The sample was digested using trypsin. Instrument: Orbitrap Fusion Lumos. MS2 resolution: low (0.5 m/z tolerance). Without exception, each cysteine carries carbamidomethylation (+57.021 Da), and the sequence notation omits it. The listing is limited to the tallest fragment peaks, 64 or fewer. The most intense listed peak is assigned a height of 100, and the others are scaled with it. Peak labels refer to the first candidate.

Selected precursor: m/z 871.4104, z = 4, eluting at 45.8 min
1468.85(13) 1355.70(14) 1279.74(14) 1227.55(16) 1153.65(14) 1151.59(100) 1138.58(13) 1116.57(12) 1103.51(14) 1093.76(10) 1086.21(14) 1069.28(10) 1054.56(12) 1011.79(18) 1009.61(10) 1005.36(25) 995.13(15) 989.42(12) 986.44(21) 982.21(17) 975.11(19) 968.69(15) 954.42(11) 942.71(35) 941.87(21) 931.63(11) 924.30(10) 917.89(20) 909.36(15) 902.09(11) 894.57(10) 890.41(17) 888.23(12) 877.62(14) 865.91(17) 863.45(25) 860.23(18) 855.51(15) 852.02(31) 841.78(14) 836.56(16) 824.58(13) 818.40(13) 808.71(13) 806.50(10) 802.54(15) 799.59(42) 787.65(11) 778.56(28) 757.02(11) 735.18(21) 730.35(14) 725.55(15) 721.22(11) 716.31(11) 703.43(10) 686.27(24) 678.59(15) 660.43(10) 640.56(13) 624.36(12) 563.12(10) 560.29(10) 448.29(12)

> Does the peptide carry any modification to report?
None.

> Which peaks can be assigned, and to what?
448.29 (y4+), 560.29 (b5+), 640.56 (y11++), 894.57 (y8+), 909.36 (y24+++), 954.42 (b18++), 1009.61 (b10+), 1011.79 (y17++), 1054.56 (y9+), 1069.28 (y18++), 1151.59 (y10+), 1279.74 (y11+)

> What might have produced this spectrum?
CGKTLTPGGHAEHDGQPYCHKPCYGILFGPK
Conf.: very high, 99%

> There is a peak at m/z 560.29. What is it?
m/z 560.29: b5+, the first 5 residues (CGKTL), charge 1+.

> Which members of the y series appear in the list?
y4, y8, y9, y10, y11, y17, y18 and y24.

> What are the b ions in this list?
b5, b10 and b18.